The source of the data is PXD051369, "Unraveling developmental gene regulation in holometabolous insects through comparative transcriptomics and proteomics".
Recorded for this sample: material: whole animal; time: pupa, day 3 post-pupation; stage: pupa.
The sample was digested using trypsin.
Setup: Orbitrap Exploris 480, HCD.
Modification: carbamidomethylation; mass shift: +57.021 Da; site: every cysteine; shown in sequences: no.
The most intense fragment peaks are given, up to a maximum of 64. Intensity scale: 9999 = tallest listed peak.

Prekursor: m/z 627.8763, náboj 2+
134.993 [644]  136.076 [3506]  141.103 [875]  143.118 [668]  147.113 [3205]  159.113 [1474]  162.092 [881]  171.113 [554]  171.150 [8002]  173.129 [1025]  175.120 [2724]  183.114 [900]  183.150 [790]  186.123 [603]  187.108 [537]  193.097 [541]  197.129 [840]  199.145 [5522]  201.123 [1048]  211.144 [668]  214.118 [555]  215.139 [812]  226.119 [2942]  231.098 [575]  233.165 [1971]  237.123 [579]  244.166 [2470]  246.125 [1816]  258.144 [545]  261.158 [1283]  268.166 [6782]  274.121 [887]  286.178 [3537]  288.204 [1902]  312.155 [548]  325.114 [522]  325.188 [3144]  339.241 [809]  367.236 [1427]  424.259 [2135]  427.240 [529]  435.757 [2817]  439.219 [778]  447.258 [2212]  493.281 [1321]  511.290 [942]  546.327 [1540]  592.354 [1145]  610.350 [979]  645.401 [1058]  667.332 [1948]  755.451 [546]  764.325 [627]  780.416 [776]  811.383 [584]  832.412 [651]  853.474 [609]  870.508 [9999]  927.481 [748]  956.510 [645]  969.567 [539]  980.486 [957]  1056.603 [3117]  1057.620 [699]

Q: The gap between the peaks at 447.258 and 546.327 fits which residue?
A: Difference 99.069, in line with valine (V) (residue mass 99.068).

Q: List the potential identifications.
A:
1. VVSVPQVVSVNK (confidence 99%)

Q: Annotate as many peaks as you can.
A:
y1	147.113
internal VS-CO	159.113
a2	171.150
internal VN-CO	186.123
internal VS	187.108
internal VP	197.129
b2	199.145
internal VN	214.118
internal PQ	226.119
y2	261.158
b3-H2O	268.166
b3	286.178
internal VPQ	325.188
b4-H2O	367.236
internal VPQV	424.259
y8-NH3++	427.240
y8++	435.757
y4	447.258
internal PQVVS	511.290
y5	546.327
b6-H2O	592.354
b6	610.350
y6	645.401
y7-H2O	755.451
y8-NH3	853.474
y8	870.508
y9	969.567
y10	1056.603